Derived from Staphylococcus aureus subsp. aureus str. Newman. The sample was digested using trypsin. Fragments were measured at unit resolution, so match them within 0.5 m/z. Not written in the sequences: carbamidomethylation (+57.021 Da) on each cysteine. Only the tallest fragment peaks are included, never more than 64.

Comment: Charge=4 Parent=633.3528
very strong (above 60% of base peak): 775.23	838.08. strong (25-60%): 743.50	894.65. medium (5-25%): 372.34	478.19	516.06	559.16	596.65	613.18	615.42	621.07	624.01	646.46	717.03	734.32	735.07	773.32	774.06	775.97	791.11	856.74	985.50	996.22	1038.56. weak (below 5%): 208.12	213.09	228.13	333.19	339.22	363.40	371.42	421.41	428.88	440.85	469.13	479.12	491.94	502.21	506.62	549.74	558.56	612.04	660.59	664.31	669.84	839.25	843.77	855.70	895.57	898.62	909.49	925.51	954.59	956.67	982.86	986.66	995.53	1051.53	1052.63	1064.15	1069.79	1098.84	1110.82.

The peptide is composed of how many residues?
Its length is 23 residues.

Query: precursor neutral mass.
A neutral mass of 2529.382 Da follows from (m/z − 1.00728) × 4.

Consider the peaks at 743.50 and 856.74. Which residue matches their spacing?
The difference is 113.24, which corresponds to leucine or isoleucine (L/I), residue mass 113.08.

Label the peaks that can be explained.
m/z 372.34: y7++
m/z 428.88: y8++
m/z 559.16: b15+++
m/z 596.65: b11++
m/z 646.46: y6+
m/z 660.59: b12++
m/z 717.03: b13++
m/z 743.50: y7+
m/z 838.08: b15++
m/z 856.74: y8+
m/z 894.65: b16++
m/z 985.50: y9+
m/z 986.66: y9+ iso1
m/z 996.22: y18++

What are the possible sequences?
AK[Label:13C(6)15N(2)]PVK[Label:13C(6)15N(2)]PEGCHAQLIELPFTATAK[Label:13C(6)15N(2)]
Match probability: 99%
Other possibilities: nothing close

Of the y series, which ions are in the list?
y6, y7, y8, y9 and y18.

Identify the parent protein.
Pyruvate flavodoxin ferredoxin oxidoreductase, alpha subunit (porA, A0A0H3K8F3), residues 98 to 120.

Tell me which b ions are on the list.
b11, b12, b13, b15 and b16.